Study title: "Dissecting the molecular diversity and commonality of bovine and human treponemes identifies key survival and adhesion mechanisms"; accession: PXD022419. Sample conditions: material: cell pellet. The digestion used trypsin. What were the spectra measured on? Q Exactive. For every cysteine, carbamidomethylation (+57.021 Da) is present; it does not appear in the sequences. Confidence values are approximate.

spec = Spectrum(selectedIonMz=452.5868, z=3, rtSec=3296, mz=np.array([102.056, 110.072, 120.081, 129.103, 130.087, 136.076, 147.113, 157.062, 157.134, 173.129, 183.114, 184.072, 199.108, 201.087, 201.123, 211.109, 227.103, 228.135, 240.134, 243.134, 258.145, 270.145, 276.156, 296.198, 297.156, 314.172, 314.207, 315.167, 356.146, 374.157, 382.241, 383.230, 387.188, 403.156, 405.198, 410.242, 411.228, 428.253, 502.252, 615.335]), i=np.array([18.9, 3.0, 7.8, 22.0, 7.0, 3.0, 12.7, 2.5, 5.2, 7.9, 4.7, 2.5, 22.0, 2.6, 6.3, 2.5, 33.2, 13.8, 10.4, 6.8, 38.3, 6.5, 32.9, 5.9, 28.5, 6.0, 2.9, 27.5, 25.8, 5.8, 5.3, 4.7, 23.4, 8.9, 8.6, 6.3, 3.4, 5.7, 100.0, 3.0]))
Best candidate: LNSLLEALPEEK, high
Precursor error: +3.1 ppm
Bond coverage: 8 of 11
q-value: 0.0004
Neutral mass: 1354.739 Da
Residues whose order the peaks leave open: L1-N2, L5-A7
Interpreted peaks:
- 147.11: y1 +K
- 276.16: y2 +E
- 405.20: y3 +E
- 502.25: y4 +P
- 615.34: y5 +L
- 228.14: b2 +LN
- 315.17: b3 +S
- 428.25: b4 +L
- 129.10: y1-H2O
- 130.09: y1-NH3
- 258.15: y2-H2O
- 387.19: y3-H2O
- 211.11: b2-NH3
- 297.16: b3-H2O
- 410.24: b4-H2O
- 411.23: b4-NH3
- 173.13: int. SL-CO
- 183.11: int. SL-H2O
- 199.11: int. PE-CO
- 201.09: int. EA
- 201.12: int. SL
- 227.10: int. PE
- 243.13: int. LE
- 296.20: int. SLL-H2O
- 314.17: int. LEA
- 314.21: int. SLL
- 356.15: int. PEE
- 102.06: Imm-E